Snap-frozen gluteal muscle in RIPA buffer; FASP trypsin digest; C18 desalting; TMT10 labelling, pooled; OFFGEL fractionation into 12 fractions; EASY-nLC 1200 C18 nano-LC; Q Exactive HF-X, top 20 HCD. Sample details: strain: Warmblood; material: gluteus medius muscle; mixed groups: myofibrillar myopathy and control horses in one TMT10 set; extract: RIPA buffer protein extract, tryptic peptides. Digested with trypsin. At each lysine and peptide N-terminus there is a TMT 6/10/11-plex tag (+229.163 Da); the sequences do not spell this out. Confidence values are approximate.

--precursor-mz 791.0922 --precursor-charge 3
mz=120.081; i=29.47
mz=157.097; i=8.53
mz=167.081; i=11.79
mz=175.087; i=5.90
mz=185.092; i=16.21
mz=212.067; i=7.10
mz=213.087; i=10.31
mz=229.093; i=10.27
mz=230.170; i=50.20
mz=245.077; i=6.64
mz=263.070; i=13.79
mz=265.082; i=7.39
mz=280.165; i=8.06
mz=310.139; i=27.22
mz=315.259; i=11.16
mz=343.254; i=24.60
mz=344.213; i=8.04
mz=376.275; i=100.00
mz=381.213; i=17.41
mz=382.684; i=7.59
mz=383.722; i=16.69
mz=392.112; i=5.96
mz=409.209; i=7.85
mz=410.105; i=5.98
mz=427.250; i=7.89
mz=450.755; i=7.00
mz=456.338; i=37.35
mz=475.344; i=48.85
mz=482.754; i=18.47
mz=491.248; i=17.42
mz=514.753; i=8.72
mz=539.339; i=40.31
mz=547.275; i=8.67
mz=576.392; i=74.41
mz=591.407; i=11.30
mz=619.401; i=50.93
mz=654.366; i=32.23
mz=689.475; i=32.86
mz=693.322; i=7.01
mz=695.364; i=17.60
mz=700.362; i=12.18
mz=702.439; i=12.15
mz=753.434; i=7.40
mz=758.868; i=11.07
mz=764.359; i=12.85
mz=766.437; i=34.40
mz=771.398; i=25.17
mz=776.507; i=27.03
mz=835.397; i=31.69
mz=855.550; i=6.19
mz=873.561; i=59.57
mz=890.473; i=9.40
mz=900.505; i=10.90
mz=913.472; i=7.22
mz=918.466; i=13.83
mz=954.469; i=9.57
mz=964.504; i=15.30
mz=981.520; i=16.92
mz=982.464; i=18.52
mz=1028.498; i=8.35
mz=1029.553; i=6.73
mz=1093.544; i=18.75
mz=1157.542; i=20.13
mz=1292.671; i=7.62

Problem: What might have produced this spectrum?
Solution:
  ILYM(+15.99)M(+15.99)DEINNPSLTVK [99%]

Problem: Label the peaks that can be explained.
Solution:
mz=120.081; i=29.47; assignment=none
mz=157.097; i=8.53; assignment=internal-PS-CO
mz=167.081; i=11.79; assignment=internal-PS-H2O
mz=175.087; i=5.90; assignment=none
mz=185.092; i=16.21; assignment=internal-PS
mz=212.067; i=7.10; assignment=none
mz=213.087; i=10.31; assignment=none
mz=229.093; i=10.27; assignment=internal-NN
mz=230.170; i=50.20; assignment=whole tag
mz=245.077; i=6.64; assignment=internal-DE
mz=263.070; i=13.79; assignment=internal-M(+15.99)D
mz=265.082; i=7.39; assignment=none
mz=280.165; i=8.06; assignment=none
mz=310.139; i=27.22; assignment=none
mz=315.259; i=11.16; assignment=a1
mz=343.254; i=24.60; assignment=b1
mz=344.213; i=8.04; assignment=none
mz=376.275; i=100.00; assignment=y1
mz=381.213; i=17.41; assignment=none
mz=382.684; i=7.59; assignment=none
mz=383.722; i=16.69; assignment=none
mz=392.112; i=5.96; assignment=internal-M(+15.99)DE
mz=409.209; i=7.85; assignment=none
mz=410.105; i=5.98; assignment=internal-M(+15.99)M(+15.99)D
mz=427.250; i=7.89; assignment=none
mz=450.755; i=7.00; assignment=none
mz=456.338; i=37.35; assignment=b2
mz=475.344; i=48.85; assignment=y2
mz=482.754; i=18.47; assignment=none
mz=491.248; i=17.42; assignment=none
mz=514.753; i=8.72; assignment=none
mz=539.339; i=40.31; assignment=none
mz=547.275; i=8.67; assignment=none
mz=576.392; i=74.41; assignment=y3
mz=591.407; i=11.30; assignment=a3
mz=619.401; i=50.93; assignment=b3
mz=654.366; i=32.23; assignment=none
mz=689.475; i=32.86; assignment=y4
mz=693.322; i=7.01; assignment=none
mz=695.364; i=17.60; assignment=none
mz=700.362; i=12.18; assignment=none
mz=702.439; i=12.15; assignment=b4-CH4SO
mz=753.434; i=7.40; assignment=none
mz=758.868; i=11.07; assignment=none
mz=764.359; i=12.85; assignment=none
mz=766.437; i=34.40; assignment=b4
mz=771.398; i=25.17; assignment=none
mz=776.507; i=27.03; assignment=y5
mz=835.397; i=31.69; assignment=none
mz=855.550; i=6.19; assignment=y6-H2O
mz=873.561; i=59.57; assignment=y6
mz=890.473; i=9.40; assignment=none
mz=900.505; i=10.90; assignment=none
mz=913.472; i=7.22; assignment=b5
mz=918.466; i=13.83; assignment=none
mz=954.469; i=9.57; assignment=none
mz=964.504; i=15.30; assignment=b6-CH4SO
mz=981.520; i=16.92; assignment=none
mz=982.464; i=18.52; assignment=none
mz=1028.498; i=8.35; assignment=b6
mz=1029.553; i=6.73; assignment=none
mz=1093.544; i=18.75; assignment=b7-CH4SO
mz=1157.542; i=20.13; assignment=b7
mz=1292.671; i=7.62; assignment=none

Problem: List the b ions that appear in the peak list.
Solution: b1, b2, b3, b4, b5, b6 and b7.

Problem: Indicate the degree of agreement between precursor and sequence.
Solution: m/z calculated: 791.0933. Resulting error: -1.4 ppm.

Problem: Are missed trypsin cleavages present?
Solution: Missed sites: 0.